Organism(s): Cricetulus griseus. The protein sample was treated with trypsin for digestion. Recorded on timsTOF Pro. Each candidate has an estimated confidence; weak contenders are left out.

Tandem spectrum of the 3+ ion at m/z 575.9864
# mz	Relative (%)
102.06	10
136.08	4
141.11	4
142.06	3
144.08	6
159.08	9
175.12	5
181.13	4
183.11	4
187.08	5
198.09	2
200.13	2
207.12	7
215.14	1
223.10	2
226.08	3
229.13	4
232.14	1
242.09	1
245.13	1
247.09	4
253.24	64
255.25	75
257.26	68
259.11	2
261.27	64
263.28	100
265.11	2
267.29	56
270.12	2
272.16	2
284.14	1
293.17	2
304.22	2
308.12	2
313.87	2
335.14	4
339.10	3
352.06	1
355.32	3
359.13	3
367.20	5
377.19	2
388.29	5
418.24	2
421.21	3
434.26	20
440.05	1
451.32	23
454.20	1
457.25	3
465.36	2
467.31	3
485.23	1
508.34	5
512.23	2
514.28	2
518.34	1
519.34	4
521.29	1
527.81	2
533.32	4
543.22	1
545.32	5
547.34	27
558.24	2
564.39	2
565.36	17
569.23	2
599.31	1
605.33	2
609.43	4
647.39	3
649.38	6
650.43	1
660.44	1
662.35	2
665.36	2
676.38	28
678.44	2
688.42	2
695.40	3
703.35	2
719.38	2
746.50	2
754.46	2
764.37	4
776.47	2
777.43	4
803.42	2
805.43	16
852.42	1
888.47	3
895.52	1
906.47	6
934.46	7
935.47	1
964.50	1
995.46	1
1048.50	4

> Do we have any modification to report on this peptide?
Yes, record a TMTpro tag on the N-terminus and a TMTpro tag on K9.

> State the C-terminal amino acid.
K = lysine.

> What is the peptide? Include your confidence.
1) (+304.21)-ELEEENLNK(+304.21) (0.99)

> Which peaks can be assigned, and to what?
451.32 = y1; 565.36 = y2; 678.44 = y3; 434.26 = b1; 547.34 = b2; 676.38 = b3; 805.43 = b4; 934.46 = b5; 1048.50 = b6; 660.44 = y3-H2O; 519.34 = a2; 777.43 = a4; 906.47 = a5; 102.06 = Imm-E

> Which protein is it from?
Double-stranded RNA-binding protein Staufen homolog 1 (Stau1, A0A8C2M1P2), residues 87 to 95.

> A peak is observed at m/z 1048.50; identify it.
That's b6 at m/z 1048.50, in other words the first 6 residues (ELEEEN), charge 1+.

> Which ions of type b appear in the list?
b1, b2, b3, b4, b5 and b6.

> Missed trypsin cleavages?
There are none.